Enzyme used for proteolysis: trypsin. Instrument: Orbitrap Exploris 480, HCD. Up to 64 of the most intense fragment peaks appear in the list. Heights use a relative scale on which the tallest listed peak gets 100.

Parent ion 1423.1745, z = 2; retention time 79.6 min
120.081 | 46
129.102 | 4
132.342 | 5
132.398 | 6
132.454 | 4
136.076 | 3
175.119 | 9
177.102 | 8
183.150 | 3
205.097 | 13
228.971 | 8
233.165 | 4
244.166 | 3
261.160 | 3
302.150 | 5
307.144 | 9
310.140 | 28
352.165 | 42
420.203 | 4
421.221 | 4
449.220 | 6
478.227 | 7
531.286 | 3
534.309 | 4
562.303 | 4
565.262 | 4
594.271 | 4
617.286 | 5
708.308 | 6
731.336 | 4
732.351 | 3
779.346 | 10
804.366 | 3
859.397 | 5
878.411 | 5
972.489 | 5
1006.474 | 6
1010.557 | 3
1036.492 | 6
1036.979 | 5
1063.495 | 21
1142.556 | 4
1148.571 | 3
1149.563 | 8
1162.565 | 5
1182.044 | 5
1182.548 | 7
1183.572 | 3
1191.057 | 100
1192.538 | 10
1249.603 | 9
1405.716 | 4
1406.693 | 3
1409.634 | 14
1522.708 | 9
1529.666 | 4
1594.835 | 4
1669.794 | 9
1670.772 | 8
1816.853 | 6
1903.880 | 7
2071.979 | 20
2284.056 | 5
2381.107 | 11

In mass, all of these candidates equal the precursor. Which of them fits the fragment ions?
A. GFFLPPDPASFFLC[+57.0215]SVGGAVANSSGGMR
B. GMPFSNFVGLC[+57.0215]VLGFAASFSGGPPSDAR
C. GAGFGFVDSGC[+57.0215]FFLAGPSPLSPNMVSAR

A: GFFLPPDPASFFLC[+57.0215]SVGGAVANSSGGMR.

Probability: 99%
Fragment annotation:
Imm-F: 120.08
y1: 175.12
a2: 177.10
b2: 205.10
int(FL-CO): 233.17
int(FL): 261.16
int(PPD): 310.14
b3: 352.17
y4: 420.20
int(PPDPA): 478.23
a5: 534.31
b5: 562.30
int(PPDPAS): 565.26
y6: 594.27
y7: 708.31
y8: 779.35
y9: 878.41
y11: 1006.47
y21^2: 1036.49
y12: 1063.50
y13: 1162.57
y24-H2O^2: 1182.04
y24-NH3^2: 1182.55
y24^2: 1191.06
y14: 1249.60
y15: 1409.63
y16: 1522.71
y17: 1669.79
y18: 1816.85
y19: 1903.88
y21: 2071.98
y23: 2284.06
y24: 2381.11